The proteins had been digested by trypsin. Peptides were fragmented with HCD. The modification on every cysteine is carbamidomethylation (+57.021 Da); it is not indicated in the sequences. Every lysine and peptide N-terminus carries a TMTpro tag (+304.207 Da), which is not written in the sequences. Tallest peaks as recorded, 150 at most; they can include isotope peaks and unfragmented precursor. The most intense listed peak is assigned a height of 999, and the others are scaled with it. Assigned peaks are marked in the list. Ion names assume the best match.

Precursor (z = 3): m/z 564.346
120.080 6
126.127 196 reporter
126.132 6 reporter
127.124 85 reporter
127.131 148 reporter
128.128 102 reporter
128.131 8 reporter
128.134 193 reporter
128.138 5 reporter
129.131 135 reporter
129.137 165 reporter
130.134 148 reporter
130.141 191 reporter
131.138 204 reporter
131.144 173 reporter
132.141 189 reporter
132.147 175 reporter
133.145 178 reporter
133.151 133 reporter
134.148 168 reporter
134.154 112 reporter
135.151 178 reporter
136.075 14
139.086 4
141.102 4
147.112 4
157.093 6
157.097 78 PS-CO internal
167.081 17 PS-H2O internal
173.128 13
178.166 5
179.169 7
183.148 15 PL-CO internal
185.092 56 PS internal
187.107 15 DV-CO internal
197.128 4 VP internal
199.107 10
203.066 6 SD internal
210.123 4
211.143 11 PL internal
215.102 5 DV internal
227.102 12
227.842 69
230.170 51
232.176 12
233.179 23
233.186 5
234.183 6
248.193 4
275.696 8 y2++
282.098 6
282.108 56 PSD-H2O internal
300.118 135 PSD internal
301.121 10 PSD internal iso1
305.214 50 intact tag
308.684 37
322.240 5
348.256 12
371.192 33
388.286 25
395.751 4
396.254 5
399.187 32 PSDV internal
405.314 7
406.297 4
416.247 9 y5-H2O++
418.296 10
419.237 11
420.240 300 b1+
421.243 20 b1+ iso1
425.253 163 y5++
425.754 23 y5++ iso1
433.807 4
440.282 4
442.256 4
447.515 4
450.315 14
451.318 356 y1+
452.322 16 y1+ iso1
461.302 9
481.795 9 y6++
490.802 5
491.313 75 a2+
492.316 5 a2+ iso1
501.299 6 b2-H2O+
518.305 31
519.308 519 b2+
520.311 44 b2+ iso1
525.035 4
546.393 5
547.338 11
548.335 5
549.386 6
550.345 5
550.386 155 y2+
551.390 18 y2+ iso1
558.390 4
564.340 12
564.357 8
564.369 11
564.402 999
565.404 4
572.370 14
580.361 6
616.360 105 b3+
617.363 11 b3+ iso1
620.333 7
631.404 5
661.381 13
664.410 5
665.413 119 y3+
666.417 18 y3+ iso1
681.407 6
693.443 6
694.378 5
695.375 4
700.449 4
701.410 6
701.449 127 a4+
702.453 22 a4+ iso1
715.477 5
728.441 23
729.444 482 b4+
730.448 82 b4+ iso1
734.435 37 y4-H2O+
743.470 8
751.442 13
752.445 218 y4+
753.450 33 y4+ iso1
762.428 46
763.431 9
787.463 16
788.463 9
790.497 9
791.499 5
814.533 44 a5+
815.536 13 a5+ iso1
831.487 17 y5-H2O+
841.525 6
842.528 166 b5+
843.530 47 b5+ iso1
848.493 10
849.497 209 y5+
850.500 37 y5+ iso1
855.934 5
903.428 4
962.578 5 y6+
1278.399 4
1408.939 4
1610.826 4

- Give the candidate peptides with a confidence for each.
  DVPLLPSDVK (99%)